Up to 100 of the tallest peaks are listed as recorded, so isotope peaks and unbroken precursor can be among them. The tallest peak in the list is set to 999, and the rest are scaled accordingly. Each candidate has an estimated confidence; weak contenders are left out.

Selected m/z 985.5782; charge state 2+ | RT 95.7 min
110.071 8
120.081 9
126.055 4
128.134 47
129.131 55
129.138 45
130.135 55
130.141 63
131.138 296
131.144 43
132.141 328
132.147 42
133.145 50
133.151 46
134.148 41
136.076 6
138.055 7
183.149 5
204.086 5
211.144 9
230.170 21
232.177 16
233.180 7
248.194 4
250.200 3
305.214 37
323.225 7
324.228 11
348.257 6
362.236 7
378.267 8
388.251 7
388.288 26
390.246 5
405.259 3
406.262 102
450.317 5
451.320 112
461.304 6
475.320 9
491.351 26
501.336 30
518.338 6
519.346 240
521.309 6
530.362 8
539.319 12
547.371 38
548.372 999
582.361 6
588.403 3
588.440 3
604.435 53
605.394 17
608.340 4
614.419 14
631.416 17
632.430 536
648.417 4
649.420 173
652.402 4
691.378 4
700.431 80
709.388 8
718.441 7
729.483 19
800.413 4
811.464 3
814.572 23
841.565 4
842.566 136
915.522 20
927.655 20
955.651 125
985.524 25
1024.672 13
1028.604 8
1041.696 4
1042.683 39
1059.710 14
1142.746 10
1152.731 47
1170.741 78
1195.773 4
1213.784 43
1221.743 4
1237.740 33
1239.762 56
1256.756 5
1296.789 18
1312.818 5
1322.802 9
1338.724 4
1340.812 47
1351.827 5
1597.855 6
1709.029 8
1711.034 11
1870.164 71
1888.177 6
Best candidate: (tmtpro)-TIIPLISQC(triox)TPK(tmtpro) - 0.90
Chemical formula: C75[13C]14H154N16[15N]4O26S
Monoisotopic mass: 1969.1415 Da
Precursor error: +0.2 ppm
Share of listed intensity explained: 84%
Backbone bonds with an ion: 11 of 11
Precursor neutral mass: 1969.142 Da
Annotation:
mz,ion
451.32,y1+
548.37,y2+
649.42,y3+
800.41,y4+
1338.72,y9+
406.26,b1+
519.35,b2+
632.43,b3+
729.48,b4+
842.57,b5+
955.65,b6+
1042.68,b7+
1170.74,b8+
530.36,y2-H2O+
631.42,y3-H2O+
501.34,b2-H2O+
614.42,b3-H2O+
1024.67,b7-H2O+
1152.73,b8-H2O+
378.27,a1+
491.35,a2+
604.44,a3+
814.57,a5+
927.66,a6+
1142.75,a8+
183.15,internal IP-CO
211.14,internal IP
324.23,internal IIP
539.32,internal PLISQ
305.21,whole tag
128.13,reporter
129.13,reporter
129.14,reporter
130.14,reporter
130.14,reporter
131.14,reporter
131.14,reporter
132.14,reporter
132.15,reporter
133.15,reporter
133.15,reporter
134.15,reporter

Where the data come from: The sample under study is from Rattus norvegicus. Sample details: material: hippocampus; time: aged (70 weeks old at start); tmt mix: ethanol gavage and water gavage rats; fraction: 16. Digestion: trypsin. The instrument used was Q Exactive HF.